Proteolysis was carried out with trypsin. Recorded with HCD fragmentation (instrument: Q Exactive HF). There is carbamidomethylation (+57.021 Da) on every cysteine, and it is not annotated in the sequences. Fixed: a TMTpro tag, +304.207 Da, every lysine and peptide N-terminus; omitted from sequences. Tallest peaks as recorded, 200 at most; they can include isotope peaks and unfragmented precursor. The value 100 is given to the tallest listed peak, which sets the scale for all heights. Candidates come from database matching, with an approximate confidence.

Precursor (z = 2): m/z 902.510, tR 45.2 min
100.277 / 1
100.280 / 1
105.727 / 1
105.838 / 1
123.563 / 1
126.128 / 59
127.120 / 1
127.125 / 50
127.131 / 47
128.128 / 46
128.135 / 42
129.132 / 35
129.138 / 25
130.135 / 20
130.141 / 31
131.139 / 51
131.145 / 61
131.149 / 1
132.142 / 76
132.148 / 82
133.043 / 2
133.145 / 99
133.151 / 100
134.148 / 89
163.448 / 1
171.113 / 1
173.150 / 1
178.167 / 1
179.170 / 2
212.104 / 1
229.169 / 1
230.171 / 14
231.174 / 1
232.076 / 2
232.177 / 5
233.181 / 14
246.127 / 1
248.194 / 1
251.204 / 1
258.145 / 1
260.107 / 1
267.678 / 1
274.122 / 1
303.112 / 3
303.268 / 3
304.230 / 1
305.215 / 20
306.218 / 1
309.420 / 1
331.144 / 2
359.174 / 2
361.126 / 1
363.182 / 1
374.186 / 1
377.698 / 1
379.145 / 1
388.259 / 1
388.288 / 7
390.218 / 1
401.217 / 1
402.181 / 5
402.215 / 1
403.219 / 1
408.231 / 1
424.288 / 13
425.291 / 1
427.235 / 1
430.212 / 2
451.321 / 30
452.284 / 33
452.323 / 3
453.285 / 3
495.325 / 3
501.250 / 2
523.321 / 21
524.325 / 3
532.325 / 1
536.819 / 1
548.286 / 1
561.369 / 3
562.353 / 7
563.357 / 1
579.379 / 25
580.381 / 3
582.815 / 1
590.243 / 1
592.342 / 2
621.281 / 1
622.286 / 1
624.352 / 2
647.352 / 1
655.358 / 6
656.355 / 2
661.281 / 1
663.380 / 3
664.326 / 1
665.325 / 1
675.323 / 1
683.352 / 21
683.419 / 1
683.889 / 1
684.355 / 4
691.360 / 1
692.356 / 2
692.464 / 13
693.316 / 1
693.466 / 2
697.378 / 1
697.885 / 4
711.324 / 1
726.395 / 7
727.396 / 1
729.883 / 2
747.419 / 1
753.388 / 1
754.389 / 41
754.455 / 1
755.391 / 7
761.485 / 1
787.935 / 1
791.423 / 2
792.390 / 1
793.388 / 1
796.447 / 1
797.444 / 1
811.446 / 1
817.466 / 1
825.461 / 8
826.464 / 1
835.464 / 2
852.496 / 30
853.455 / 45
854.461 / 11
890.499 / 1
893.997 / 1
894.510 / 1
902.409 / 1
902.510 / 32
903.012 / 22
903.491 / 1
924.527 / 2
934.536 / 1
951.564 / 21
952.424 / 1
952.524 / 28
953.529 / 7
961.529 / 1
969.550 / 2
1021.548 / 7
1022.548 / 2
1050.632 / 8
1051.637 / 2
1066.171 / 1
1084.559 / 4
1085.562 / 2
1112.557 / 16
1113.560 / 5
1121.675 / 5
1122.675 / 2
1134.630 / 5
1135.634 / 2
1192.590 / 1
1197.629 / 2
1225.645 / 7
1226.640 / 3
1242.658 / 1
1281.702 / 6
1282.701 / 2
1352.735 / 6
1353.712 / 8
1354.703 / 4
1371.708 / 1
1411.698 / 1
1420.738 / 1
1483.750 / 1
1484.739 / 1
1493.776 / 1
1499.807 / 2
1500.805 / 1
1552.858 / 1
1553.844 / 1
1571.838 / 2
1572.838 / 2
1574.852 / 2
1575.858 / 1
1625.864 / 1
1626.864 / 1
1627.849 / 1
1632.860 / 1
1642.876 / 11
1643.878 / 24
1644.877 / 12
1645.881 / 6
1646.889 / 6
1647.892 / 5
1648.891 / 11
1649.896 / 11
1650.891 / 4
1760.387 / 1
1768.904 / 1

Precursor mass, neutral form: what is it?
Subtract 1.00728 from the m/z and multiply the result by 2: 1803.005 Da.

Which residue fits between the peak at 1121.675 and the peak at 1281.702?
The observed gap, 160.027, agrees with the residue mass of cysteine (C) with carbamidomethylation, 160.031.

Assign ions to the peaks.
ion	m/z
y1	451.32
y2	579.38
y3	692.46
y4	852.50
y5	951.56
y6	1050.63
y7	1121.68
y8	1281.70
y9	1352.74
b1	452.28
b2	523.32
b3	683.35
b4	754.39
b5	853.46
b6	952.52
b7	1112.56
b8	1225.65
b9	1353.71
y2-H2O	561.37
y2-NH3	562.35
y4-NH3	835.46
y5-NH3	934.54
a1	424.29
a2	495.33
a3	655.36
a4	726.40
a5	825.46
a6	924.53
a7	1084.56
parent-NH3++	894.00
parent++	902.51
internal AV	171.11
internal AC	232.08
internal CI-CO	246.13
internal VC	260.11
internal CI	274.12
internal ACA	303.11
internal CAV	331.14
internal VVC	359.17
internal CIQ	402.18
internal CAVV	430.21
internal VCIQ	501.25
C(cam) immonium	133.04
whole tag	305.22
reporter ion	126.13
reporter ion	127.12
reporter ion	127.13
reporter ion	127.13
reporter ion	128.13
reporter ion	128.14
reporter ion	129.13
reporter ion	129.14
reporter ion	130.14
reporter ion	130.14
reporter ion	131.14
reporter ion	131.15
reporter ion	131.15
reporter ion	132.14
reporter ion	132.15
reporter ion	133.15
reporter ion	133.15
reporter ion	134.15
whole tag isotope	306.22
a1 isotope	425.29
y1 isotope	452.32
b1 isotope	453.29
b2 isotope	524.33
y2-NH3 isotope	563.36
y2 isotope	580.38
b3 isotope	684.36
y3 isotope	693.47
a4 isotope	727.40
b4 isotope	755.39
a5 isotope	826.46
b5 isotope	854.46
parent++ isotope	903.01
b6 isotope	953.53
y6 isotope	1051.64
a7 isotope	1085.56
b7 isotope	1113.56
y7 isotope	1122.68
b8 isotope	1226.64
y8 isotope	1282.70

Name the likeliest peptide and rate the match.
FACAVVCIQK
Reliability: very high, 99%
Other possibilities: none found

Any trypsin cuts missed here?
Count: 0.

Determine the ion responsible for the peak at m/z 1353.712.
The ion observed at m/z 1353.712 is b9. It represents the first 9 residues (FACAVVCIQ), charge 1+.

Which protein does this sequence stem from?
ATP-binding cassette sub-family E member 1 (ABCE1, P61221), residues 225 to 234.

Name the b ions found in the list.
b1, b2, b3, b4, b5, b6, b7, b8 and b9.